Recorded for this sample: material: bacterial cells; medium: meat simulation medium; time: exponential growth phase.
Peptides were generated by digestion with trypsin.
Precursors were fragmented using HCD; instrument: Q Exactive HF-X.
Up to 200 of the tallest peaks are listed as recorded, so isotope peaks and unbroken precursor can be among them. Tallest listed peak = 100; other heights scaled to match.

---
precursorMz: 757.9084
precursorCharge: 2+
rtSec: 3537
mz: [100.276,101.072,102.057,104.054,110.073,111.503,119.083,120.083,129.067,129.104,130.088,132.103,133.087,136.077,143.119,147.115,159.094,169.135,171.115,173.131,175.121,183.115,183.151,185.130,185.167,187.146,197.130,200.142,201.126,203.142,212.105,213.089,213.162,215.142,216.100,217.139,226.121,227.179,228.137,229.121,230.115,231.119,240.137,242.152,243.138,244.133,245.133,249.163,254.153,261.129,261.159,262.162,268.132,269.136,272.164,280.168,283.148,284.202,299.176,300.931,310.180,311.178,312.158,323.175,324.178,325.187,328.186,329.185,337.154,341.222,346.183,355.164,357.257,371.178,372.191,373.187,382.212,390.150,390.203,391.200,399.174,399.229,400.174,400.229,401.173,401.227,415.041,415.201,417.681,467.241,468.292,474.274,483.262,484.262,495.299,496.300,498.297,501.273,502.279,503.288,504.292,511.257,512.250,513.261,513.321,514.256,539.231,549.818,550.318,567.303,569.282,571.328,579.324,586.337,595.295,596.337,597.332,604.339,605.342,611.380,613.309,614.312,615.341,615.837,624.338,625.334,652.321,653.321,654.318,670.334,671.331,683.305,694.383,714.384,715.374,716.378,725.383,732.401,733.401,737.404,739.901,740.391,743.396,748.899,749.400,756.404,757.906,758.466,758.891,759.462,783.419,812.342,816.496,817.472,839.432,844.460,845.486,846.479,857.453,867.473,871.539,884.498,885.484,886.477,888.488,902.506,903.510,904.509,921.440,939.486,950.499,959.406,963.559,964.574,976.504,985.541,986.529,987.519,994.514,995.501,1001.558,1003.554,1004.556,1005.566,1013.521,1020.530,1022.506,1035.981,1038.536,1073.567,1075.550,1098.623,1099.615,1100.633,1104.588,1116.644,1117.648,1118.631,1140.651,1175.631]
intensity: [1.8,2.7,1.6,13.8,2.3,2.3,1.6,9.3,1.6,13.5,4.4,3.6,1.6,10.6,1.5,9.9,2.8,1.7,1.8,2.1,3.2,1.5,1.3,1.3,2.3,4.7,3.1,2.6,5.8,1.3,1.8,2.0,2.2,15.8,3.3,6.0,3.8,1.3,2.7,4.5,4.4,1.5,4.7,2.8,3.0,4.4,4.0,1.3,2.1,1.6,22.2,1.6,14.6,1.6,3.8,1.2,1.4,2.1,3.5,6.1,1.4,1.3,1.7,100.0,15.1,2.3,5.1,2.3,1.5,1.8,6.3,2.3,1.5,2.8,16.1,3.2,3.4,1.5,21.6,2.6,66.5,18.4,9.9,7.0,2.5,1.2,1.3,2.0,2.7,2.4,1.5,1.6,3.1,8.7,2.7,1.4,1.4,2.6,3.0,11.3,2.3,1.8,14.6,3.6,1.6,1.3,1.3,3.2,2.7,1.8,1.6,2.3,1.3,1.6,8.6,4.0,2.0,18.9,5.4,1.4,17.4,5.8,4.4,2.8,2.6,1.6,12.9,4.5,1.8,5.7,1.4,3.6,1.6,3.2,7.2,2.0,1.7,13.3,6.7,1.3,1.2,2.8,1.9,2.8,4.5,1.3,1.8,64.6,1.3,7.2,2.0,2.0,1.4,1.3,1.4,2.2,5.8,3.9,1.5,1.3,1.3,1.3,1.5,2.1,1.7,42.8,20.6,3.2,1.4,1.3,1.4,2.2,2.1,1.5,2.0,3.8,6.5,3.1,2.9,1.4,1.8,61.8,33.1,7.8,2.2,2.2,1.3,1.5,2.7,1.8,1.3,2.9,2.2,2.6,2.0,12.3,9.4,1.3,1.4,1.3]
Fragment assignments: 147.115: y1+, 261.159: y2+, 390.203: y3+, 503.288: y4+, 604.339: y5+, 732.401: y6+, 845.486: y7+, 902.506: y8+, 1003.554: y9+, 502.279: y9++, 1116.644: y10+, 624.338: y11++, 268.132: b3+, 399.174: b4+, 613.309: b6+, 670.334: b7+, 783.419: b8+, 129.104: y1-H2O+, 130.088: y1-NH3+, 244.133: y2-NH3+, 372.191: y3-H2O+, 714.384: y6-H2O+, 715.374: y6-NH3+, 884.498: y8-H2O+, 885.484: y8-NH3+, 985.541: y9-H2O+, 986.529: y9-NH3+, 1098.623: y10-H2O+, 549.818: y10-H2O++, 615.341: y11-H2O++, 595.295: b6-H2O+, 652.321: b7-H2O+, 994.514: b10-H2O+, 995.501: b10-NH3+, 240.137: a3+, 371.178: a4+, 748.899: p-H2O++, 749.400: p-NH3++, 757.906: p++, 143.119: internal GL-CO, 171.115: internal GL, 187.146: internal LT-CO, 197.130: internal LT-H2O, 212.105: internal QT-H2O, 215.142: internal LT, 217.139: internal ML-CO, 230.115: internal QT, 231.119: internal VM, 242.152: internal LQ, 243.138: internal IE, 245.133: internal ML, 254.153: internal LTG-H2O, 272.164: internal LTG, 299.176: internal GLQ, 346.183: internal MLT, 401.227: internal GVML, 101.072: Q immonium, 102.057: E immonium, 104.054: M immonium, 262.162: y2+ isotope, 269.136: b3+ isotope, 400.174: b4+ isotope, 504.292: y4+ isotope, 550.318: y10-H2O++ isotope, 605.342: y5+ isotope, 614.312: b6+ isotope, 615.837: y11-H2O++ isotope, 653.321: b7-H2O+ isotope, 671.331: b7+ isotope, 716.378: y6-NH3+ isotope, 733.401: y6+ isotope, 903.510: y8+ isotope, 904.509: y8+ 2nd isotope, 1004.556: y9+ isotope, 1005.566: y9+ 2nd isotope, 1117.648: y10+ isotope
Peptide: (pyro)-QGVMLTGLQTIENK
Estimated confidence: 0.99
Other possibilities: none close
Mods: cyclisation to pyroglutamate on the N-terminus
Elemental formula: C65H111N17O22S
Error: +14.0 ppm
Backbone bonds with an ion: 11 of 13
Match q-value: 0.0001
Source protein: dextransucrase (KIJ07_01180, A0ABS7V231)
Observed mass: 1513.802 Da
Order not shown by the fragments: Q1-V3